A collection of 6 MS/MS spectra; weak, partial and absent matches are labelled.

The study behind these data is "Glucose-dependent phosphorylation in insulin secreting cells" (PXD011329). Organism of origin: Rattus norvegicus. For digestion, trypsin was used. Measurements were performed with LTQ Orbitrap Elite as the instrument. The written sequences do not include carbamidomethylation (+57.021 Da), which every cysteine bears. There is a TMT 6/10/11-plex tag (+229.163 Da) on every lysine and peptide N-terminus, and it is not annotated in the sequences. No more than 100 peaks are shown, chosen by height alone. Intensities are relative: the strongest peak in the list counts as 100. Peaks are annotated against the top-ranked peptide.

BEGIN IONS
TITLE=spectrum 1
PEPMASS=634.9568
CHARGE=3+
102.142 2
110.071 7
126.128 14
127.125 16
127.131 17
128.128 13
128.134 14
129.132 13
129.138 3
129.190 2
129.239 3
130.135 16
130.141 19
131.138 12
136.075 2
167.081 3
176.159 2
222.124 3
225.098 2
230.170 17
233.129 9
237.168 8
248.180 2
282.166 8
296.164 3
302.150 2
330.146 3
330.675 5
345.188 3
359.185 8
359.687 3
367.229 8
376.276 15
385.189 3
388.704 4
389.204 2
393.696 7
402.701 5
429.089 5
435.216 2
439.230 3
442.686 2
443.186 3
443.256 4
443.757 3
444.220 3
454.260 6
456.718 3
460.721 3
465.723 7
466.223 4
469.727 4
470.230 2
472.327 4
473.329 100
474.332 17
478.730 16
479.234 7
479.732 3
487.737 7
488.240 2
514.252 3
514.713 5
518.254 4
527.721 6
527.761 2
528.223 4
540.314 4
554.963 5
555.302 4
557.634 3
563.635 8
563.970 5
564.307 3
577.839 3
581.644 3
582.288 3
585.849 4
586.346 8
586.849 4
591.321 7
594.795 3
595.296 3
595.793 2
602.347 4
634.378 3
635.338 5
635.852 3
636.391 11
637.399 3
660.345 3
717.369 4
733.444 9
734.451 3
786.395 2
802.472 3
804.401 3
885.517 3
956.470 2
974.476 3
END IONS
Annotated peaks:
110.071  immonium H
126.128  reporter ion
127.125  reporter ion
127.131  reporter ion
128.128  reporter ion
128.134  reporter ion
129.132  reporter ion
129.138  reporter ion
130.135  reporter ion
130.141  reporter ion
131.138  reporter ion
136.075  immonium Y
225.098  int(SH)
230.170  whole tag
237.168  y2++
296.164  b3++
330.675  b4-H3PO4++
359.185  b5-H3PO4++
359.687  b5-H3PO4++ isotope
367.229  b1+
376.276  y1+
402.701  b6-H3PO4++
442.686  b6-H2O++
454.260  b2+
473.329  y2+
474.332  y2+ isotope
591.321  b3+
660.345  b4-H3PO4+
717.369  b5-H3PO4+
733.444  y4+
734.451  y4+ isotope
802.472  y5-H3PO4+
804.401  b6-H3PO4+
Top hit: HSHS[+79.9663]GSTS[+79.9663]PYPK (probable, 90%) / HSHS[+79.9663]GST[+79.9663]SPYPK (outside chance, 5%)
Positional isomers that this scan does not fully resolve.
Modifications: phosphorylation on S4 and phosphorylation on S8
Molecular formula: C71[13C]8H123N19[15N]2O29P2
Precursor error: +0.3 ppm
Matched intensity: 58%
Protein: Serine/arginine repetitive matrix 2 (Srrm2, A0A8I6A2Y2)

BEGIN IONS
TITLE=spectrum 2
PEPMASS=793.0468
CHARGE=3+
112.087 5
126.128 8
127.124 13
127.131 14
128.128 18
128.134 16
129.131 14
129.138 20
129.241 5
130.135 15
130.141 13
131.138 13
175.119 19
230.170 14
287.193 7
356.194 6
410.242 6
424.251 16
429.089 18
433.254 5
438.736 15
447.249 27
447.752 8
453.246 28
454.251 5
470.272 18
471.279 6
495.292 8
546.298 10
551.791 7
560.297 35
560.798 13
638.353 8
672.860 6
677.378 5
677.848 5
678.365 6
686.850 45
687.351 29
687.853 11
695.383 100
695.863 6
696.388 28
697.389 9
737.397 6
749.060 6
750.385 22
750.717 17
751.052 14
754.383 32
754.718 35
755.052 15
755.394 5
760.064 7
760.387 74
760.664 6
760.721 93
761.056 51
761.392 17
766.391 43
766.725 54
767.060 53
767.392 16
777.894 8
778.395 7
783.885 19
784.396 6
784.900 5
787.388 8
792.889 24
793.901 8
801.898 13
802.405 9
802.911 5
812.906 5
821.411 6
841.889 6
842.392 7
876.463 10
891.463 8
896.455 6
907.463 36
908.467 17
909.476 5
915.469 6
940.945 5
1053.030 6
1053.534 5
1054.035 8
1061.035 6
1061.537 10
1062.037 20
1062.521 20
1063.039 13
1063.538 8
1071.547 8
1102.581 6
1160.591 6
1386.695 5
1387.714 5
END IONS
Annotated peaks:
112.087  immonium R-NH3
126.128  reporter ion
127.124  reporter ion
127.131  reporter ion
128.128  reporter ion
128.134  reporter ion
129.131  reporter ion
129.138  reporter ion
130.135  reporter ion
130.141  reporter ion
131.138  reporter ion
175.119  y1+
230.170  whole tag
287.193  b1+
356.194  y3-NH3+
424.251  b2+
438.736  b7-NH3++
447.249  b7++
447.752  b7++ isotope
453.246  y4-NH3+
454.251  y4-NH3+ isotope
470.272  y4+
471.279  y4+ isotope
495.292  b3+
551.791  b9-NH3++
560.297  b9++
560.798  b9++ isotope
638.353  y6+
677.378  y7-H2O+
678.365  y7-NH3+
686.850  b12-H3PO4++
687.351  b12-H3PO4++ isotope
687.853  b12-H3PO4++ 2nd isotope
695.383  y7+
696.388  y7+ isotope
697.389  y7+ 2nd isotope
737.397  b6+
760.387  precursor-H3PO4+++
760.721  precursor-H3PO4+++ isotope
761.056  precursor-H3PO4+++ 2nd isotope
761.392  precursor-H3PO4+++ 3rd isotope
821.411  b15-H3PO4++
841.889  b14++
842.392  b14++ isotope
876.463  b7-NH3+
907.463  y9+
908.467  y9+ isotope
909.476  y9+ 2nd isotope
1053.030  b20-H3PO4++
1053.534  b20-H3PO4++ isotope
1054.035  b20-H3PO4++ 2nd isotope
1102.581  b9-NH3+
1160.591  y12-H3PO4+
Top hit: GHAGGQRPEPSS[+79.9663]PDGPAPPTR (secure, 98%)
Modifications: phosphorylation on S12
Molecular formula: C94[13C]4H155N31[15N]O35P
Precursor error: +0.5 ppm
Matched intensity: 61%
Protein: GTP-binding protein REM 2 (Rem2, Q9WTY2)

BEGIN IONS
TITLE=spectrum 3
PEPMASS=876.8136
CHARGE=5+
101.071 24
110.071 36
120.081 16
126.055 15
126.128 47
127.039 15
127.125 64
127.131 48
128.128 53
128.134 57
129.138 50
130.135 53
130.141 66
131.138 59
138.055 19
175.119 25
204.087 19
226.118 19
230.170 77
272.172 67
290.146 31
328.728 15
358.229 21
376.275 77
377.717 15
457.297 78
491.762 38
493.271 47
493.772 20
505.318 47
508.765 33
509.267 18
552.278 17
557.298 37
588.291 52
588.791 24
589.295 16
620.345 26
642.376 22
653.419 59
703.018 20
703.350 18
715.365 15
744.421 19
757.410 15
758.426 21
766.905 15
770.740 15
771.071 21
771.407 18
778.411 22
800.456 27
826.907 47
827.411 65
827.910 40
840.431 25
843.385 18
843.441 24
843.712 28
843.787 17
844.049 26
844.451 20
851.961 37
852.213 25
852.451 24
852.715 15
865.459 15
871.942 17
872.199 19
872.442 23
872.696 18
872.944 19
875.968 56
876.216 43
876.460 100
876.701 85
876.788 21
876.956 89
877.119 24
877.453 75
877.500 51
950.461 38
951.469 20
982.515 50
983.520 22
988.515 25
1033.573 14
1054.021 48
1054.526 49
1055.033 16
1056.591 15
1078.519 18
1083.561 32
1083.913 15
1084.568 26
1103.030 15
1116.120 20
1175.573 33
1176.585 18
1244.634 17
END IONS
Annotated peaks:
101.071  immonium Q
110.071  immonium H
120.081  immonium F
126.128  reporter ion
127.125  reporter ion
127.131  reporter ion
128.128  reporter ion
128.134  reporter ion
129.138  reporter ion
130.135  reporter ion
130.141  reporter ion
131.138  reporter ion
230.170  whole tag
358.229  b1+
376.275  y1+
457.297  b2+
491.762  y6++
505.318  y2+
642.376  y3+
653.419  b4+
757.410  y4+
800.456  b5+
840.431  y13++
982.515  y6+
983.520  y6+ isotope
1054.021  y18-H3PO4++
1054.526  y18-H3PO4++ isotope
1055.033  y18-H3PO4++ 2nd isotope
1083.561  y7+
1084.568  y7+ isotope
1244.634  b10+
Top hit: QVPVM[+15.9949]QGAGMQGASMQGGSQPGGFS[+79.9663]PGQSQVTPQDHEK (favoured, 80%)

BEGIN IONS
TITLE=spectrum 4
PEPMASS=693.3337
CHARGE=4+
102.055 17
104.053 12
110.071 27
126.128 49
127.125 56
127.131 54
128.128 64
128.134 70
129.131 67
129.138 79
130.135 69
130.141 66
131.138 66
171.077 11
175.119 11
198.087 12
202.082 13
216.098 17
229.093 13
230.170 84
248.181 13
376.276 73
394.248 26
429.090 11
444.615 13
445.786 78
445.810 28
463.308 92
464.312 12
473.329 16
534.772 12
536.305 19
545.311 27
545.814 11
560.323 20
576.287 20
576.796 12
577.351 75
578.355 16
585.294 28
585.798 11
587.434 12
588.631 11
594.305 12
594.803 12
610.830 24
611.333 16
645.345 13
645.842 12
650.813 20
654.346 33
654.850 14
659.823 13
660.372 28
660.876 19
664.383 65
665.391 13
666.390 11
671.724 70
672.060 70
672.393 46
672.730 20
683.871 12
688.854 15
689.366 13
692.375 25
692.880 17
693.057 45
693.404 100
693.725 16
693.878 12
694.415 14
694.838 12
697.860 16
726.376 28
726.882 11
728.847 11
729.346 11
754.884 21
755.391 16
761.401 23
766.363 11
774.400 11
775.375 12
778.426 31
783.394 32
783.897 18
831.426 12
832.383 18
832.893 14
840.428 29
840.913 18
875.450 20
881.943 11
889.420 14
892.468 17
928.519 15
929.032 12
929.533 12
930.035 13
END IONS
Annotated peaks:
104.053  immonium M
126.128  reporter ion
127.125  reporter ion
127.131  reporter ion
128.128  reporter ion
128.134  reporter ion
129.131  reporter ion
129.138  reporter ion
130.135  reporter ion
130.141  reporter ion
131.138  reporter ion
198.087  int(NT-H2O)
202.082  int(NS)
216.098  int(NT)
229.093  int(NN)
230.170  whole tag
376.276  y1+
394.248  b3-H3PO4++
463.308  y2+
464.312  y2+ isotope
534.772  b6-H2O++
545.311  b7-H3PO4++
545.814  b7-H3PO4++ isotope
560.323  y3-NH3+
577.351  y3+
578.355  y3+ isotope
585.294  b7-H2O++
585.798  b7-H2O++ isotope
587.434  b1+
594.305  b7++
594.803  b7++ isotope
610.830  b8-H3PO4++
611.333  b8-H3PO4++ isotope
650.813  b8-H2O++
654.346  b9-H3PO4++
654.850  b9-H3PO4++ isotope
659.823  b8++
664.383  y4+
665.391  y4+ isotope
666.390  y4+ 2nd isotope
697.860  b10-H3PO4++
726.376  b11-H3PO4++
726.882  b11-H3PO4++ isotope
754.884  b12-H3PO4++
755.391  b12-H3PO4++ isotope
761.401  y5-NH3+
766.363  b11-H2O++
778.426  y5+
783.394  b13-H3PO4++
783.897  b13-H3PO4++ isotope
832.383  b13++
875.450  y6-NH3+
892.468  y6+
Top hit: KMS[+79.9663]GGSTMSSGGGNTNNSNSK (probable, 95%)
Modifications: phosphorylation on S3
Molecular formula: C98[13C]12H188N30[15N]3O43PS2
Precursor error: +0.9 ppm
Matched intensity: 62%
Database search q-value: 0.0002
Protein: Ldb1 protein (Ldb1, B2RYF3)

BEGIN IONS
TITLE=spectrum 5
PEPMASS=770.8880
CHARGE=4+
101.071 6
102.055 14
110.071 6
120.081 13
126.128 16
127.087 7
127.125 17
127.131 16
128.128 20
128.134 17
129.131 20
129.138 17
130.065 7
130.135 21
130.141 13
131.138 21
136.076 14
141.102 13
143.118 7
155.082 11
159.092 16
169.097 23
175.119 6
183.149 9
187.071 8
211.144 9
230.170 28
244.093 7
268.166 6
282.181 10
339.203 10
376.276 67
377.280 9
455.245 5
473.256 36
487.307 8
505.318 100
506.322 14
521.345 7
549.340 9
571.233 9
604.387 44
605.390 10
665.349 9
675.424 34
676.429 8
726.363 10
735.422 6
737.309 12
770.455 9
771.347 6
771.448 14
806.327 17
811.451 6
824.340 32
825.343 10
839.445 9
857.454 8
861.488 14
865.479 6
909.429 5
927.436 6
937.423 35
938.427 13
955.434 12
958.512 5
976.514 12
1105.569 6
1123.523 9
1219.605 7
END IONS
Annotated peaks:
102.055  immonium E
126.128  reporter ion
127.087  int(GP-CO)
127.125  reporter ion
127.131  reporter ion
128.128  reporter ion
128.134  reporter ion
129.131  reporter ion
129.138  reporter ion
130.135  reporter ion
130.141  reporter ion
131.138  reporter ion
141.102  int(PA-CO)
155.082  int(GP)
159.092  immonium W
169.097  int(PA)
183.149  int(LP-CO)
187.071  int(GE)
211.144  int(LP)
230.170  whole tag
244.093  int(NE)
268.166  int(LGP)
282.181  int(LPA)
339.203  int(PALG)
376.276  y1+
377.280  y1+ isotope
473.256  b3-H3PO4+
487.307  y2-H2O+
505.318  y2+
506.322  y2+ isotope
549.340  int(PALGPL)
571.233  b3+
604.387  y3+
605.390  y3+ isotope
675.424  y4+
676.429  y4+ isotope
737.309  b5-H2O+
824.340  b6-H2O+
825.343  b6-H2O+ isotope
857.454  b7-H3PO4+
861.488  y6+
927.436  a7+
937.423  b7-H2O+
938.427  b7-H2O+ isotope
955.434  b7+
958.512  y7-H2O+
976.514  y7+
1123.523  b9+
1219.605  y9+
Top hit: SSS[+79.9663]PSSLPALGPLWTANEDGEAVEK (uncertain, 55%) / SS[+79.9663]SPSSLPALGPLWTANEDGEAVEK (outside chance, 25%) / S[+79.9663]SSPSSLPALGPLWTANEDGEAVEK (outside chance, 10%)
Positional isomers that this scan does not fully resolve.
Protein: GRB10 interacting GYF protein 1 (Gigyf1, A0ABK0LD97)

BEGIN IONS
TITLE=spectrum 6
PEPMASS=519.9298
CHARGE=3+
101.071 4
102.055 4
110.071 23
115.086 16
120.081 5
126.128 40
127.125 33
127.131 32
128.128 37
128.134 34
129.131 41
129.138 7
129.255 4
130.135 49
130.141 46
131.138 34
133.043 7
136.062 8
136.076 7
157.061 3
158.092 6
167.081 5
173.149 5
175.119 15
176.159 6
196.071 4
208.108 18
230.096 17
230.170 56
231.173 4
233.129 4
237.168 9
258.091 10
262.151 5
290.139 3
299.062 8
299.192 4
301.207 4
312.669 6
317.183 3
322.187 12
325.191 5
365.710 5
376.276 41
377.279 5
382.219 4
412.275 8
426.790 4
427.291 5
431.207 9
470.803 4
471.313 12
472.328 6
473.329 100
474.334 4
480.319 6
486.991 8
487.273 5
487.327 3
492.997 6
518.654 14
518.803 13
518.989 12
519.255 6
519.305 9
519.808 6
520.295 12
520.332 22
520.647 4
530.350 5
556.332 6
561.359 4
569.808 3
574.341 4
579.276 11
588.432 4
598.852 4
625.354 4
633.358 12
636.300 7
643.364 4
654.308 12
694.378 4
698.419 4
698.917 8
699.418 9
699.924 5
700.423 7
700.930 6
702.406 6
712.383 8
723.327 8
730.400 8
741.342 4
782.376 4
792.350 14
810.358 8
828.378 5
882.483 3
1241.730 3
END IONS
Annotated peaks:
126.128  reporter ion
127.125  reporter ion
127.131  reporter ion
128.128  reporter ion
128.134  reporter ion
129.131  reporter ion
129.138  reporter ion
130.135  reporter ion
130.141  reporter ion
131.138  reporter ion
133.043  immonium C(cam)
230.170  whole tag
231.173  whole tag isotope
237.168  y2++
317.183  y3++
365.710  y4++
376.276  y1+
377.279  y1+ isotope
412.275  b2-H3PO4+
473.329  y2+
474.334  y2+ isotope
487.273  precursor-H3PO4+++
556.332  b4-H3PO4+
579.276  b3-H2O+
633.358  y3+
636.300  b4-H2O+
643.364  b5-H3PO4+
654.308  b4+
723.327  b5-H2O+
741.342  b5+
810.358  b6-H2O+
828.378  b6+
Top hit: S[+79.9663]LSGSSPCPK (probable, 90%) / SLS[+79.9663]GSSPCPK (outside chance, 5%)
Positional isomers that this scan does not fully resolve.
Modifications: phosphorylation on S1
Molecular formula: C57[13C]8H111N14[15N]2O23PS
Precursor error: +0.0 ppm
Matched intensity: 58%
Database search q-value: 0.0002
Protein: Serine/arginine repetitive matrix 2 (Srrm2, A0A8I6A2Y2)